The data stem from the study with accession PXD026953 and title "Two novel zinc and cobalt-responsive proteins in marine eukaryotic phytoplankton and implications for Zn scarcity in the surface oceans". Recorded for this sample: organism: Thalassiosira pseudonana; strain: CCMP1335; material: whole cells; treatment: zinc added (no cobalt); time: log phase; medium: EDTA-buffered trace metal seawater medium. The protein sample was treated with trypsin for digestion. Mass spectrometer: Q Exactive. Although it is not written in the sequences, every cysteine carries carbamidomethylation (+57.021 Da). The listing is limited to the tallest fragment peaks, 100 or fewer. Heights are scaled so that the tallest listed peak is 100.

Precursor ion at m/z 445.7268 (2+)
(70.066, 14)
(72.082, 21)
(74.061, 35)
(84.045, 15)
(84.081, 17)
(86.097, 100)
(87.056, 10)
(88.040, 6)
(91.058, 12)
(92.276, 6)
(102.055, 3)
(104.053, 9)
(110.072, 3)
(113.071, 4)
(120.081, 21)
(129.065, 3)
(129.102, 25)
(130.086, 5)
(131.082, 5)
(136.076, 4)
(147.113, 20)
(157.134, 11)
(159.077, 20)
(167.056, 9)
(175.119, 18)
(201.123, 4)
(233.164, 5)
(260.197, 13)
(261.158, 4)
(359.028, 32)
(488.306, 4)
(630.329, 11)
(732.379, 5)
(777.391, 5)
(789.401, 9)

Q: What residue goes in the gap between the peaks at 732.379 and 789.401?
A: The two peaks differ by 57.022; this matches glycine (G), residue mass 57.021.

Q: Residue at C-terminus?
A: Residue: lysine (K).

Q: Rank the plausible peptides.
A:
1) TGDEIDIK, 99%

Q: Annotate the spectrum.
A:
86.097 imm L/I
74.061 a1
129.102 y1-H2O
147.113 y1
159.077 b2
84.081 imm K-NH3
84.045 imm E-H2O
260.197 y2
789.401 y7
88.040 imm D
130.086 y1-NH3
131.082 a2
732.379 y6
488.306 y4
102.055 imm E

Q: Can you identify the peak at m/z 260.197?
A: The peak at m/z 260.197 is assigned to y2, which represents the last 2 residues (IK), charge 1+.

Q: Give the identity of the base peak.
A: m/z: 86.097 | Ion: imm L/I | Description: the immonium ion of leucine or isoleucine

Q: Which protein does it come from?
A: Uncharacterized protein (THAPSDRAFT_bd258, B8LEE8, Thalassiosira pseudonana), residues 63 to 70.

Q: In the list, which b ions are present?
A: b2.